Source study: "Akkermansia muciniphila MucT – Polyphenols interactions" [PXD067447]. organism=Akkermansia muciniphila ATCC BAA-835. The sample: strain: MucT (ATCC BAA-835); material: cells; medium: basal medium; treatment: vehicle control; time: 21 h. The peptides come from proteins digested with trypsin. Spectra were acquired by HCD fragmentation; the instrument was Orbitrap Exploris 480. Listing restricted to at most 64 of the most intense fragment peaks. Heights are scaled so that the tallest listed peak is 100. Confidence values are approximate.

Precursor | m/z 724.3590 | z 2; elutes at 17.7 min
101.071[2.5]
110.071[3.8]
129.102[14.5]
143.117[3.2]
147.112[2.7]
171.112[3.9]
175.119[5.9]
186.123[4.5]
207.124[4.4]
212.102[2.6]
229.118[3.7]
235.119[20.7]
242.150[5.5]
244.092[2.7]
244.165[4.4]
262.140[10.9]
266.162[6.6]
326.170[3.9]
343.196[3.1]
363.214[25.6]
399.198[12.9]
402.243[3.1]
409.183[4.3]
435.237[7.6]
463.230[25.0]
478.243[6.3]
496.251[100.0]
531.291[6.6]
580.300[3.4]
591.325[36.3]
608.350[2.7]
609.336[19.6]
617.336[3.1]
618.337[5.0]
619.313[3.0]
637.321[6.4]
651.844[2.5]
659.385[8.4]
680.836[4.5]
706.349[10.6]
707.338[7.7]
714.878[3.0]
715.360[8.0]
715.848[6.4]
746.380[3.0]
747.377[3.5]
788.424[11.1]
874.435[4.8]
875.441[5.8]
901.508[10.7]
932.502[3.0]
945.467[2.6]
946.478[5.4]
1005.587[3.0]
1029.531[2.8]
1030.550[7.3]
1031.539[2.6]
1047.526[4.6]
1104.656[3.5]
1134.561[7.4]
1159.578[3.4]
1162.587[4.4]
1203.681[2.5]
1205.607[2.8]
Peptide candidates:
1. SSNEELEKELNR, probability 99%
Mods: none; Formula: C58H98N18O25; Matched intensity: 13%; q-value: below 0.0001; Source protein: Uncharacterized protein (Amuc_1100, B2UR41); Protein's organism: Akkermansia muciniphila; Precursor neutral mass: 1446.703 Da; Order not fixed by the main ion series: L10-N11
Peak labels: 788.424 is y6, 901.508 is y7, 659.385 is y5, 1030.550 is y8, 531.291 is y4, 637.321 is y10++, 175.119 is y1, 680.836 is y11++, 580.300 is y9++, 402.243 is y3
Probably mixed in: GIAASTAQEAAQTAR (2+), giving 171.112 is b2, 242.150 is b3, 617.336 is y6, 746.380 is y7, 874.435 is y8, 945.467 is y9